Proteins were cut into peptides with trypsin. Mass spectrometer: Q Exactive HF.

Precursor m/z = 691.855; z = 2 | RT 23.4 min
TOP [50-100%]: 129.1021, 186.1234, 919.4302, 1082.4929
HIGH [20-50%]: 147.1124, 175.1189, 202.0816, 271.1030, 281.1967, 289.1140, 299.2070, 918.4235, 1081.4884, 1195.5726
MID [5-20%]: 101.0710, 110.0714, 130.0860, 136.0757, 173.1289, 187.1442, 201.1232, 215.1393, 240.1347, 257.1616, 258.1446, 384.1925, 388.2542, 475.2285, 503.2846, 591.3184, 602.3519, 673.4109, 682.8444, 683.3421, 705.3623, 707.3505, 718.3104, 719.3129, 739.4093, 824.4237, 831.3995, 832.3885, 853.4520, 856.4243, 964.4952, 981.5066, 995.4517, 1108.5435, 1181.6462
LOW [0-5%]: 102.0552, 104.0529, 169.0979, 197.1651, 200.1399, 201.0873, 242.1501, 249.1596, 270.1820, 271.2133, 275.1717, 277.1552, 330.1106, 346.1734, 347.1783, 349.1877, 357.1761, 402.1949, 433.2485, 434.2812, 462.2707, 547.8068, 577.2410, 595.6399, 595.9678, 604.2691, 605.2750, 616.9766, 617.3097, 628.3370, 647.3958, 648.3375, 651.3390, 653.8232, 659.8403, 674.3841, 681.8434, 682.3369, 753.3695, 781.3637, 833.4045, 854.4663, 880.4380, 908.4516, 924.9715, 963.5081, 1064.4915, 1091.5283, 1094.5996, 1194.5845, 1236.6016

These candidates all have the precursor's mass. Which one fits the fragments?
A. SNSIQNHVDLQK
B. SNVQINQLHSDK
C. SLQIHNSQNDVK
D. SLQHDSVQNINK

A fits best.

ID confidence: firm
Fragment matches:
imm(Q): 101.0710
imm(H): 110.0714
y1-H2O+: 129.1021
y1-NH3+: 130.0860
y1+: 147.1124
b2+: 202.0816
y2-H2O+: 257.1616
y2-NH3+: 258.1446
b3-H2O+: 271.1030
y2+: 275.1717
b3+: 289.1140
internal-DLQ: 357.1761
b4-H2O+: 384.1925
y3+: 388.2542
b4+: 402.1949
y4+: 503.2846
y9++: 547.8068
y10++: 591.3184
y5+: 602.3519
y11++: 648.3375
precursor-H2O++: 682.8444
precursor-NH3++: 683.3421
y6+: 739.4093
a7+: 753.3695
b7+: 781.3637
y7+: 853.4520
b8+: 880.4380
y8-H2O+: 963.5081
y8-NH3+: 964.4952
y8+: 981.5066
b9+: 995.4517
b10-NH3+: 1091.5283
y9+: 1094.5996
b10+: 1108.5435
y10+: 1181.6462
b11+: 1236.6016
Likely co-fragmented peptide: GKIYSINEGNER, 2+, precursor 690.35. Ions: y1+ 175.1189, b2+ 186.1234, b3+ 299.2070, b4+ 462.2707, y4+ 475.2285, y5+ 604.2691, y6+ 718.3104, y7+ 831.3995, y8+ 918.4235, y9+ 1081.4884